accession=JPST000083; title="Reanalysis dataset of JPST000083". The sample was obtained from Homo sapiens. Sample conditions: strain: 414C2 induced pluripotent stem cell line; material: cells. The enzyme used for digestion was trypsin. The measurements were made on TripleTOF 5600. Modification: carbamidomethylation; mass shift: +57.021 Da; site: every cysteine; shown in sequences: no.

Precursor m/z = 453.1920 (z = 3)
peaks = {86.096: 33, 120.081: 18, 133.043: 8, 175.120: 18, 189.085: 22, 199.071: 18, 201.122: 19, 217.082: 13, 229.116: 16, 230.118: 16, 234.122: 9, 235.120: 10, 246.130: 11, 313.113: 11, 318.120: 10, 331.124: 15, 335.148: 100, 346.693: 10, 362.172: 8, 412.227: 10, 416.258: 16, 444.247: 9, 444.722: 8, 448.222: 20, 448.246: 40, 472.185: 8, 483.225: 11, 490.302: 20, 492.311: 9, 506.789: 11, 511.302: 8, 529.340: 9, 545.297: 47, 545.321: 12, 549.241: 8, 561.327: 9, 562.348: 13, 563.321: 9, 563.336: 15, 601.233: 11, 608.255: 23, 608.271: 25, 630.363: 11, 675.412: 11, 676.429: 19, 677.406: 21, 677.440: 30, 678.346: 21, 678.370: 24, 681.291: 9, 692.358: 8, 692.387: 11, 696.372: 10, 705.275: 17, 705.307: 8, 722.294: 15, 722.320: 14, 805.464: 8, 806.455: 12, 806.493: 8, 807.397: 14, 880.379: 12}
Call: DTNFGTNCICR, near certain, 99%
PTMs: only the fixed ones
Mass error: -0.7 ppm
Matched intensity: 33%
Bonds covered: 7 of 10
Protein's organism: Homo sapiens
Neutral mass: 1356.554 Da
Residues the ladder does not order: D1-T2, G5-T6, C8-I9
Fragment matches: 86.096 imm L/I, 120.081 imm F, 133.043 imm C(cam), 175.120 y1, 189.085 a2, 199.071 b2-H2O, 217.082 b2, 313.113 b3-H2O, 318.120 y2-NH3, 331.124 b3, 335.148 y2, 608.271 y4, 705.275 y5-NH3, 722.320 y5, 880.379 y7